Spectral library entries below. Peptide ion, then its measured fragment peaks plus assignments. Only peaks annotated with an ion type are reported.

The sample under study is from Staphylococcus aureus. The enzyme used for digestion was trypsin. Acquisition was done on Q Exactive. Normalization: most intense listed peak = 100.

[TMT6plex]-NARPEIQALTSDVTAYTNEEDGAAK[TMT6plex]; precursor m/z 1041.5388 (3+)
136.076	8 immonium Y
230.170	13 cleaved tag
376.276	20 y1
447.313	20 y2
518.350	6 y3
571.351	4 b3
575.372	39 y4
797.446	6 b5
801.430	4 y6-H2O
948.483	10 y7
1038.590	9 b7
1062.526	14 y8
1081.633	6 a8
1109.627	15 b8
1163.575	19 y9
1194.716	7 a9
1222.711	18 b9
1305.746	4 b10-H2O
1323.758	12 b10
1326.637	11 y10
1397.674	6 y11
1410.791	5 b11
1498.721	5 y12
1507.806	7 b12-H2O
1525.816	100 b12
1596.888	5 a13
1624.886	24 b13
1697.940	4 a14
1707.922	27 b14-H2O
1725.933	23 b14
1768.980	4 a15
1778.959	12 b15-H2O
1796.970	16 b15
1960.033	5 b16
Confidence in the match: 99%